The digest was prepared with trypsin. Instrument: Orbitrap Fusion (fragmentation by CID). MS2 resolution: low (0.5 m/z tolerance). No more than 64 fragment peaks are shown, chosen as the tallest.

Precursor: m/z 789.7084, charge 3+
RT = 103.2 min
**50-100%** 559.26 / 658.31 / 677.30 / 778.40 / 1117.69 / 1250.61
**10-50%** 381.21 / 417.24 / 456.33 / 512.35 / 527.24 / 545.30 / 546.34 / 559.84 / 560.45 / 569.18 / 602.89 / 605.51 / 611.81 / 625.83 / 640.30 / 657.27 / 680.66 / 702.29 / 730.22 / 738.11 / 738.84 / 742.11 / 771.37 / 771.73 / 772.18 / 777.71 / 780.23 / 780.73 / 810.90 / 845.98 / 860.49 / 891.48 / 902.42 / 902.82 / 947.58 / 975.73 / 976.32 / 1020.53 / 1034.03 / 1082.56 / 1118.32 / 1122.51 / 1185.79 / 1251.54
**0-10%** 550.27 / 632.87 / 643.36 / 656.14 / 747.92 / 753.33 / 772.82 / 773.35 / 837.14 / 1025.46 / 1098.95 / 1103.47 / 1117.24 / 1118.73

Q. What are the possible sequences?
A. GNEM[Oxidation]AEVLKDFPELTMEVNGK [0.99]

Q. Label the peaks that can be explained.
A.
- 417.24: y4
- 546.34: y5
- 559.26: y10++
- 625.83: b11++
- 632.87: y11++
- 677.30: y6
- 738.84: b13++
- 778.40: y7
- 810.90: y14++
- 845.98: b15++
- 860.49: b8 or y15++
- 891.48: y8
- 976.32: b17++
- 1020.53: y9
- 1025.46: b18++
- 1034.03: y18++
- 1082.56: b19++
- 1103.47: b10
- 1117.69: y10
- 1250.61: b11
- 1251.54: b11 M+1